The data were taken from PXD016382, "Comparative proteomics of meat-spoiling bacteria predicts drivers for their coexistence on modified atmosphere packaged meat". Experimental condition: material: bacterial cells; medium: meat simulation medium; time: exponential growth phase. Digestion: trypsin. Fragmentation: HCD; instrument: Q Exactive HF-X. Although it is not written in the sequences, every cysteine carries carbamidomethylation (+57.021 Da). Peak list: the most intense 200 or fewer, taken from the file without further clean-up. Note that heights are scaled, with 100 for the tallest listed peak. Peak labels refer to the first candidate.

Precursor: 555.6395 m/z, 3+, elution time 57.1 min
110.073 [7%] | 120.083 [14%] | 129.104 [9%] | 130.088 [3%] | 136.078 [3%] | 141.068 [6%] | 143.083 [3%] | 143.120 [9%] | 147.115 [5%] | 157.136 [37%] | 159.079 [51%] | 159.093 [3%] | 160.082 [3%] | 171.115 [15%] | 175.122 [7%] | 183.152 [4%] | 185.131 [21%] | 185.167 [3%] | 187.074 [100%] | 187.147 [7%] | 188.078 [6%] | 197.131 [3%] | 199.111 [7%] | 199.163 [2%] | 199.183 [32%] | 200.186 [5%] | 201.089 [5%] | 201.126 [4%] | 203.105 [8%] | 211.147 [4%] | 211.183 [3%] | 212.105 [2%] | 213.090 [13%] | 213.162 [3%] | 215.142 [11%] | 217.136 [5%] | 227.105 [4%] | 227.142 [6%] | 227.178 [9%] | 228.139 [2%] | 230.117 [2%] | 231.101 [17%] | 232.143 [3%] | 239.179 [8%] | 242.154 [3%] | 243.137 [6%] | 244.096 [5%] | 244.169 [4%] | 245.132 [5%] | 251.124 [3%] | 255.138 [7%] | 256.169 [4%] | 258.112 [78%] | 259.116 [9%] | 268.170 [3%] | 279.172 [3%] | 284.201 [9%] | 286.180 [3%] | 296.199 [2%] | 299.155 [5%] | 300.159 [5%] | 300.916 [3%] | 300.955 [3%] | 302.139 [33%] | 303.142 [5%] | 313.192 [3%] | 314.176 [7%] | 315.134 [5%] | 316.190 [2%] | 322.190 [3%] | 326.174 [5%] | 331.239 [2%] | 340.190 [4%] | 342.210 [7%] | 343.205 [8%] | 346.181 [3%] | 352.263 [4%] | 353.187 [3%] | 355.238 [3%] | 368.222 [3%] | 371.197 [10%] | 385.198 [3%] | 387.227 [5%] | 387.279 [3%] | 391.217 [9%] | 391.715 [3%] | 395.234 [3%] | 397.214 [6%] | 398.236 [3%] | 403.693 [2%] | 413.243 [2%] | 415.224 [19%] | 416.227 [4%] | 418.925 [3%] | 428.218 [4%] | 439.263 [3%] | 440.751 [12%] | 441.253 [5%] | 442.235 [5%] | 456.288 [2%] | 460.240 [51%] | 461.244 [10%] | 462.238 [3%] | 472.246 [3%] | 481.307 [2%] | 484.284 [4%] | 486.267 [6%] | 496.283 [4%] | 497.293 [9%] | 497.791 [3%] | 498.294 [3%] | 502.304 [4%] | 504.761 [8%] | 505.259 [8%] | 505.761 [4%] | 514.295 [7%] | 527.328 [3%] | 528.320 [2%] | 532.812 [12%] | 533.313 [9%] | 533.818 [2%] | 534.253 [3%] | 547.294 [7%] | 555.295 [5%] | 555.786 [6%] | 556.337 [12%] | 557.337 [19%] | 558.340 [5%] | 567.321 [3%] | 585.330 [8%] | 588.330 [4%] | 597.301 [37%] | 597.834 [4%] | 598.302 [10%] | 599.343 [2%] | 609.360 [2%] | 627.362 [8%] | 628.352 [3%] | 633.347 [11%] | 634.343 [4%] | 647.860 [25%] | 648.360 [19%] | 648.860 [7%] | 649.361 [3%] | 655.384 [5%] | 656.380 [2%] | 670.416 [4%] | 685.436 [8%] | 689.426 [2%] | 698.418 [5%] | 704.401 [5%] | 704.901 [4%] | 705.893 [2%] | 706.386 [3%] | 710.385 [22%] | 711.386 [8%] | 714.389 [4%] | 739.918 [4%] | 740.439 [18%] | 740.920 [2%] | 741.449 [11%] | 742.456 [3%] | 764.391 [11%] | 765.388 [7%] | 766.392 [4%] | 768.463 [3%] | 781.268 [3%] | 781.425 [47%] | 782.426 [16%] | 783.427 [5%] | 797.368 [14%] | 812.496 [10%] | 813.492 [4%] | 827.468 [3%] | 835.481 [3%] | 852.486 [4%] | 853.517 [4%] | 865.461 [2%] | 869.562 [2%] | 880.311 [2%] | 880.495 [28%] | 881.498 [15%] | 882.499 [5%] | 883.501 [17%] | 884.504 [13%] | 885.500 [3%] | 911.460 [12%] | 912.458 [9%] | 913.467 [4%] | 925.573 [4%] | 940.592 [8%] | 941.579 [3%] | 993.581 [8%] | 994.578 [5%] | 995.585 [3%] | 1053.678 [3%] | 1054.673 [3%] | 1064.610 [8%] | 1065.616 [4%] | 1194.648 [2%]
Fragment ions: 175.122 (y1), 232.143 (y2), 460.240 (y4), 597.301 (y5), 299.155 (y5^2), 710.385 (y6), 781.425 (y7), 391.217 (y7^2), 880.495 (y8), 440.751 (y8^2), 993.581 (y9), 497.293 (y9^2), 1064.610 (y10), 532.812 (y10^2), 647.860 (y12^2), 704.401 (y13^2), 739.918 (y14^2), 187.074 (b2), 258.112 (b3), 371.197 (b4), 472.246 (b5), 764.391 (y7-NH3), 588.330 (y11-H2O^2), 353.187 (b4-H2O), 159.079 (a2), 230.117 (a3), 343.205 (a4), 143.083 (internal AA), 143.120 (internal VA-CO), 157.136 (internal AI-CO), 171.115 (internal VA), 185.131 (internal AI), 185.167 (internal LV-CO), 187.147 (internal IT-CO), 197.131 (internal IT-H2O), 201.089 (internal EA), 203.105 (internal TE-CO), 213.090 (internal TE-H2O), 213.162 (internal LV), 215.142 (internal IT), 231.101 (internal TE), 256.169 (internal AAI), 268.170 (internal AIT-H2O), 284.201 (internal ALV), 286.180 (internal AIT), 302.139 (internal TEA), 314.176 (internal EAL), 322.190 (internal ALH), 355.238 (internal ALVA), 413.243 (internal EALV), 415.224 (internal AITE), 110.073 (imm(H)), 160.082 (a2 13C), 188.078 (b2 13C), 259.116 (b3 13C), 303.142 (internal TEA 13C), 391.715 (y7^2 13C), 416.227 (internal AITE 13C), 441.253 (y8^2 13C), 461.244 (y4 13C), 497.791 (y9^2 13C), 498.294 (y9^2 13C2), 533.313 (y10^2 13C), 533.818 (y10^2 13C2), 598.302 (y5 13C), 648.360 (y12^2 13C), 648.860 (y12^2 13C2), 649.361 (y12^2 13C3), 704.901 (y13^2 13C), 711.386 (y6 13C), 765.388 (y7-NH3 13C), 766.392 (y7-NH3 13C2), 782.426 (y7 13C), 783.427 (y7 13C2), 881.498 (y8 13C), 882.499 (y8 13C2), 994.578 (y9 13C), 995.585 (y9 13C2), 1065.616 (y10 13C)
Peptide call: DAAITEALVALHPMGR [almost certain, 99%]
Modifications: none
Error: +15.1 ppm
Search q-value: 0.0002
Stretches of unproven order: D1-A2, P13-M14